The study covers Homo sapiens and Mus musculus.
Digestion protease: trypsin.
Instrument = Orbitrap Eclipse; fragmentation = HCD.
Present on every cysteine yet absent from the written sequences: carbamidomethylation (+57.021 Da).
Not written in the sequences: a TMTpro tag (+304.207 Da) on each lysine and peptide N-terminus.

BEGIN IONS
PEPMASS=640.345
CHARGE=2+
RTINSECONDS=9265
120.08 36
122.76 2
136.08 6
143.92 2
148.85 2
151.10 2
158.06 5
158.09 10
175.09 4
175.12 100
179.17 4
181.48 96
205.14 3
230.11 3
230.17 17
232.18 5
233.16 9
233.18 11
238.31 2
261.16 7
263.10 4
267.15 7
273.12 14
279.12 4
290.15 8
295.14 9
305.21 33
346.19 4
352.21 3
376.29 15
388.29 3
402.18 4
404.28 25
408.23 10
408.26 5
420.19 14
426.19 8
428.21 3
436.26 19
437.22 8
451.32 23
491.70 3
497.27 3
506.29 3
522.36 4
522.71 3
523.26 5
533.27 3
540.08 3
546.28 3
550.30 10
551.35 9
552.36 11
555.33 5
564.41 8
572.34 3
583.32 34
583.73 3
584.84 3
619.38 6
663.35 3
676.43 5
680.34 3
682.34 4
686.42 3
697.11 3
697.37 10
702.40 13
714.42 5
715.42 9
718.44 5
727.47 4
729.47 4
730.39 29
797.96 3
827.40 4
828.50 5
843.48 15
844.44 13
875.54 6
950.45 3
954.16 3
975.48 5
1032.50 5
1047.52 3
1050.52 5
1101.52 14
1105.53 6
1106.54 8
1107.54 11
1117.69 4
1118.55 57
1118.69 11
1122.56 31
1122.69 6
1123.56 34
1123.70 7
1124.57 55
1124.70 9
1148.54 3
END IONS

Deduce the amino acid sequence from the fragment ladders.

With a charge of 2+, the precursor at m/z 640.345 amounts to 1278.675 Da as a neutral molecule.

y series read C-terminus first; origin at water plus a proton (19.018):
y1 175.12: +156.10 = R
y2 290.15: +115.03 = D
y3 437.22: +147.07 = F
y4 550.30: +113.08 = L/I
y5 697.37: +147.07 = F
y6 844.44: +147.07 = F
MH+ - last y ion: 435.24 = M with the terminal +304.21

The b ladder begins at 1.007 (a proton) and is read from the N-terminus:
b1 436.26: +435.25 = M with the terminal +304.21
b2 583.32: +147.06 = F
b3 730.39: +147.07 = F
b4 843.48: +113.09 = L/I
Last b ion to whole peptide (MH+, less water): 418.19 = a stretch that the mass alone does not identify

With a calculated mass of 1278.676 Da, MFFLFDR is the matched peptide. Note that the steps do not separate L from I.

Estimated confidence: very strong, 99%
Identified fragments: [(120.08, "imm(F)"), (158.09, "y_1-NH3"), (175.12, "y_1"), (273.12, "y_2-NH3"), (290.15, "y_2"), (305.21, "tag ion"), (408.23, "internal FFL"), (408.26, "a_1"), (420.19, "y_3-NH3"), (436.26, "b_1"), (437.22, "y_3"), (523.26, "internal FLFD"), (533.27, "y_4-NH3"), (550.30, "y_4"), (555.33, "a_2"), (583.32, "b_2"), (680.34, "y_5-NH3"), (697.37, "y_5"), (702.40, "a_3"), (730.39, "b_3"), (827.40, "y_6-NH3"), (843.48, "b_4"), (844.44, "y_6")]